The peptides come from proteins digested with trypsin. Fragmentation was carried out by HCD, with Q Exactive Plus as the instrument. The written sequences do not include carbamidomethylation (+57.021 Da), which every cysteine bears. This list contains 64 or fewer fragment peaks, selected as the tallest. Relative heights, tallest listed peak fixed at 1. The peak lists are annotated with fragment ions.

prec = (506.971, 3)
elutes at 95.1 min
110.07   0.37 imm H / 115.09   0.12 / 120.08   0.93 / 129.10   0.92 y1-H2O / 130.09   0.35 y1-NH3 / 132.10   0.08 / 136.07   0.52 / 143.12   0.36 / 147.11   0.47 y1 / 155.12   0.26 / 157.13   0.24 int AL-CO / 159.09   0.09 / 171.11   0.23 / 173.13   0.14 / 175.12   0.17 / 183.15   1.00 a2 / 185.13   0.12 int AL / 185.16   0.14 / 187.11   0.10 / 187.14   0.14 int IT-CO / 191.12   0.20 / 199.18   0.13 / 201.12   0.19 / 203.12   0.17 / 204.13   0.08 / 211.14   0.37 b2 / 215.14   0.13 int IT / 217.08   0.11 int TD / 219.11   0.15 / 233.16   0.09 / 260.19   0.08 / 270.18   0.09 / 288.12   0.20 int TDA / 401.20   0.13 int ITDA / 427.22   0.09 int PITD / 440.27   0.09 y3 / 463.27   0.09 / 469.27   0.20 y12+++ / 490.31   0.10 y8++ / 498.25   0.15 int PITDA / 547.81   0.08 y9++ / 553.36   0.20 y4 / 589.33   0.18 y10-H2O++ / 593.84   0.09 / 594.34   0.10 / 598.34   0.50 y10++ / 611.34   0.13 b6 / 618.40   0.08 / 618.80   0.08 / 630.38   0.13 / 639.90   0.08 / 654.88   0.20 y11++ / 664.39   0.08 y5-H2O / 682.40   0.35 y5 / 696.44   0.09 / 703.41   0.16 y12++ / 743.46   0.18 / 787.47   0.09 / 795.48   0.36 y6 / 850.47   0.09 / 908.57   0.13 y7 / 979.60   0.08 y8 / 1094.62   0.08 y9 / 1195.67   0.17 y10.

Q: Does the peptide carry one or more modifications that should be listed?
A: Modifications to report: none.

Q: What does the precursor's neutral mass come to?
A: Subtract 1.00728 from the m/z and multiply the result by 3: 1517.891 Da.

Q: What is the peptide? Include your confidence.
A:
1) IPITDALLELRHK - 99%